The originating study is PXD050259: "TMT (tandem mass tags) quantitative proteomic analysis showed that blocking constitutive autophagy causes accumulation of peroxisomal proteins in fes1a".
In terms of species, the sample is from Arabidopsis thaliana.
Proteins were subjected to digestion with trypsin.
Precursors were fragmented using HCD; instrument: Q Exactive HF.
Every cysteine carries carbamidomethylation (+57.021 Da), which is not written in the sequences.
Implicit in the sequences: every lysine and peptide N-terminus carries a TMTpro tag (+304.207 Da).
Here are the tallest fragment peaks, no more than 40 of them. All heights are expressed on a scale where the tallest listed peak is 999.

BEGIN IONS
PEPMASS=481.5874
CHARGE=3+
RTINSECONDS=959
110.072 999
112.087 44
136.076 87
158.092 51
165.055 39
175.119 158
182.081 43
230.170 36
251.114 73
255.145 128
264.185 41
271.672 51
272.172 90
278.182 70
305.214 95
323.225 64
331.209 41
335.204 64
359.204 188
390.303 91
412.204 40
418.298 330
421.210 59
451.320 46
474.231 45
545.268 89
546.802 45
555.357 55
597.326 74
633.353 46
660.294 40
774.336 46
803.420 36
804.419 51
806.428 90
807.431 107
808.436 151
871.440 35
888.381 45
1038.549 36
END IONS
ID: LHNNDADSPR (90%)
Chemical formula: C53[13C]7H96N18[15N]2O21
Explained intensity: 67%
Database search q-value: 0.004
Observed mass: 1441.740 Da
Stretches of unproven order: none
Identified fragments:
110.072: imm H
112.087: imm R-NH3
158.092: y1-NH3
175.119: y1
255.145: y2-NH3
272.172: y2
278.182: b2(2+)
305.214: whole tag
335.204: b3(2+)
359.204: y3
390.303: a1
418.298: b1
474.231: y4
545.268: y5
555.357: b2
660.294: y6
774.336: y7
888.381: y8